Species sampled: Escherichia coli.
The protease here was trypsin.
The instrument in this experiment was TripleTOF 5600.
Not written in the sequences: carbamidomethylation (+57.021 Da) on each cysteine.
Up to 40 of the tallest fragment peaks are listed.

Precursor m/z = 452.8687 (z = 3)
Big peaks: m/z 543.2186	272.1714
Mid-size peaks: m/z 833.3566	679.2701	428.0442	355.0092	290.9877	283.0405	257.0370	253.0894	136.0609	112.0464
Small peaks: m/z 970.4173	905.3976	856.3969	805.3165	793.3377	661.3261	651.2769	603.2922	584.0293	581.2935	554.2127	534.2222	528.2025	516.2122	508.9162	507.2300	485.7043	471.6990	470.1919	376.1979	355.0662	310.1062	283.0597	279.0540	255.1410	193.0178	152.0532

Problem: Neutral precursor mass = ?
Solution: Subtract 1.00728 from the m/z and multiply the result by 3: 1355.584 Da.

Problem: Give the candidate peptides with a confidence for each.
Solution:
#1 DDERYPGHDPR (prob. 0.98)

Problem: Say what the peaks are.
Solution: 255.1410 is y2-NH3; 272.1714 is y2; 485.7043 is b8++; 507.2300 is y4-NH3; 516.2122 is b4; 534.2222 is b9-H2O++; 543.2186 is b9++; 651.2769 is a5; 679.2701 is b5; 833.3566 is b7; 970.4173 is b8

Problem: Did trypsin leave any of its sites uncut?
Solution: Total missed: 1 (after R4).

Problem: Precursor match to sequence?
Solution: Compared with the calculated m/z (452.8691), the error amounts to -0.9 ppm.

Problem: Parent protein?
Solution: 2,3-bisphosphoglycerate-dependent phosphoglycerate mutase (gpmA, P62709), residues 129 to 139.

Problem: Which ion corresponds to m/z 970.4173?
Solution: That peak, m/z 970.4173, is b8: the first 8 residues (DDERYPGH), charge 1+.